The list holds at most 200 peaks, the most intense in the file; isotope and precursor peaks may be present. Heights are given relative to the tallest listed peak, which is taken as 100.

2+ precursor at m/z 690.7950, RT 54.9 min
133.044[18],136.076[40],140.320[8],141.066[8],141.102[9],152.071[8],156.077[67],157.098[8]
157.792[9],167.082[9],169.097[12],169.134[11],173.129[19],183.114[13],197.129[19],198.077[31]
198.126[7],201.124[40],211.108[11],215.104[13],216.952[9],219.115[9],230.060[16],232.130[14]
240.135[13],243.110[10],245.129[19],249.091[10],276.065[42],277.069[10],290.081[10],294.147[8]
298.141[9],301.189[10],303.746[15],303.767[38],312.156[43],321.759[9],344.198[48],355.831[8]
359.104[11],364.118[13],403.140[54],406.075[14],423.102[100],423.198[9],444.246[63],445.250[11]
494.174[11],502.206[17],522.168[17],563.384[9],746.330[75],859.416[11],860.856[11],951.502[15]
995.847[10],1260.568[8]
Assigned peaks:
y1 +H: 156.08
y2 +S: 243.11
y3 +C[+57.0215]: 403.14
y4 +V: 502.21
y6 +PF: 746.33
y7 +L: 859.42
b2 +C[+57.0215]D: 276.07
b3 +M[+15.9949]: 423.10
b4 +V: 522.17
b3-CH4SO: 359.10
a1: 133.04
a4: 494.17
int(PFV): 344.20
b2 isotope: 277.07
Proposed sequence: C[+57.0215]DM[+15.9949]VLPFVC[+57.0215]SH
Reliability: 0.99
Modified residues: carbamidomethylation on C1, oxidation on M3 and carbamidomethylation on C9; Error: +6.0 ppm; Measured neutral mass: 1379.575 Da; Residues the ladder does not order: C1-D2, P6-F7

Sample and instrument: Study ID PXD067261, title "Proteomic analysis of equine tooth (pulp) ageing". Sample organism: Equus caballus. Label-free proteomics of horse cheek tooth dental pulp to characterise protein changes with ageing and dental disease. Teeth came from mature adult, old healthy and diseased (apical infection) horses, with old healthy teeth as age-matched controls for disease. Experimental condition: material: dental pulp of cheek tooth; extract: guanidine hydrochloride extract. Digest: trypsin. Acquisition instrument: Q Exactive HF.